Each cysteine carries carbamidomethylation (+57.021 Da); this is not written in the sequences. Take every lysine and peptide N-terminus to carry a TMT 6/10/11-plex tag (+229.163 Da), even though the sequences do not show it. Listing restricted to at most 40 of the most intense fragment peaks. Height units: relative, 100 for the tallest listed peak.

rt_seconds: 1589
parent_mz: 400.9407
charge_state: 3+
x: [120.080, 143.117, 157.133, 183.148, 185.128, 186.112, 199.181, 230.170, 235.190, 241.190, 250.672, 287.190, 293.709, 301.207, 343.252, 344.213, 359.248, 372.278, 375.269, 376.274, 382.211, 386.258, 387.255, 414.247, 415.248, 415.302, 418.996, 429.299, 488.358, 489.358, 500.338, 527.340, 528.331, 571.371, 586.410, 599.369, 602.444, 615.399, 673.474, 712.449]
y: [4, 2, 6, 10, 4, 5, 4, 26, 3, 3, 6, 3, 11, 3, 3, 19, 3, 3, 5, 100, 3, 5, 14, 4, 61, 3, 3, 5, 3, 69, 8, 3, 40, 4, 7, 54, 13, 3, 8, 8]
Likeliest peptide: NAIALLK
Match probability: 99%
PTMs: only the fixed ones
Molecular formula: C50[13C]8H103N11[15N]2O13
Calculated monoisotopic mass: 1199.8007 Da
Error: -0.4 ppm
Matched intensity: 81%
Backbone bonds with an ion: 6 of 6
Protein match: Glutaredoxin-1 (GLRX, A0A8V0YB63)
Taxon: Gallus gallus
Measured neutral mass: 1199.800 Da
Stretches of unproven order: none
Peaks accounted for: 376.274 -> y1, 489.358 -> y2, 415.248 -> b2, 599.369 -> b4, 528.331 -> b3, 230.170 -> cleaved tag, 344.213 -> b1, 387.255 -> a2, 602.444 -> y3, 673.474 -> y4, 712.449 -> b5, 500.338 -> a3, 157.133 -> int. AI-CO, 429.299 -> y6++, 571.371 -> a4, 185.128 -> int. AI, 359.248 -> y1-NH3

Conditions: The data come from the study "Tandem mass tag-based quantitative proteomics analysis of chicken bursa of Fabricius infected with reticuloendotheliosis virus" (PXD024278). The sample comes from Gallus gallus. Recorded for this sample: strain: specific-pathogen-free chicken; material: bursa of Fabricius; fraction: 5. The proteins underwent trypsin digestion. Spectra were acquired by HCD fragmentation; the instrument was Q Exactive Plus.